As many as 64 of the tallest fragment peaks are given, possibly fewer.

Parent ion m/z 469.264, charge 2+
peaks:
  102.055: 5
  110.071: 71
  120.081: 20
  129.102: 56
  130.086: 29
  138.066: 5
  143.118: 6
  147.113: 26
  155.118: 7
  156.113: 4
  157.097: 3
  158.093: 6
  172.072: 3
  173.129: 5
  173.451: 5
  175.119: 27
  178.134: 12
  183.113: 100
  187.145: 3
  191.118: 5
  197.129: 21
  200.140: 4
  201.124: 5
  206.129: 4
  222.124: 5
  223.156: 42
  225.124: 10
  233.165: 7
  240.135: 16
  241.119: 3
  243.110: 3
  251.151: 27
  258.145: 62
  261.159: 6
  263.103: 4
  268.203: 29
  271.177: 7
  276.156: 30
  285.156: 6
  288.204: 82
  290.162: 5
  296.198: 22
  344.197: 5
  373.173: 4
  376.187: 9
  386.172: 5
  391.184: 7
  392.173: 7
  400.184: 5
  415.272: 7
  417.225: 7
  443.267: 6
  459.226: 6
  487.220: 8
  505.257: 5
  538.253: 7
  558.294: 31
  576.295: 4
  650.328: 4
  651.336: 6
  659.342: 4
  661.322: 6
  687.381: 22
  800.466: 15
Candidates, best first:
1. HLGNIDIR, probability 99%
PTMs: none | Molecular formula: C40H68N14O12 | Bonds covered: 4 of 7 | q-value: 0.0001 | Source protein: ABC transporter, substrate-binding protein (HMPREF0397_1686, D5REQ1) | Protein positions: 181-188 | Organism: Fusobacterium nucleatum | Neutral mass: 936.513 Da | Stretches of unproven order: G3-D6
Identified fragments: y1 175.12, y2 288.20, y6 687.38, y6++ 344.20, y7 800.47, b2 251.15, b6 650.33, y1-NH3 158.09, y2-NH3 271.18, b3-H2O 290.16, a2 223.16, int(LGN) 285.16, int(GNID) 400.18, imm. H 110.07

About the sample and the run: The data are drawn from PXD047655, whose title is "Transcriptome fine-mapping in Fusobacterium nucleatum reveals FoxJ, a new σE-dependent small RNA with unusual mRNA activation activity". Sample: Fusobacterium nucleatum subsp. nucleatum ATCC 23726. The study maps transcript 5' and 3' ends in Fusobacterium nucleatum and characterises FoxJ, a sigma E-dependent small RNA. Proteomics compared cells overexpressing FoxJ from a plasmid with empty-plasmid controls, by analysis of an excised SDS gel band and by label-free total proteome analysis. The sample: strain: ATCC 23726; material: cells; genome: NZ_CP028109.1. Enzyme used for proteolysis: trypsin. Fragmentation was carried out by HCD, with Orbitrap Fusion as the instrument.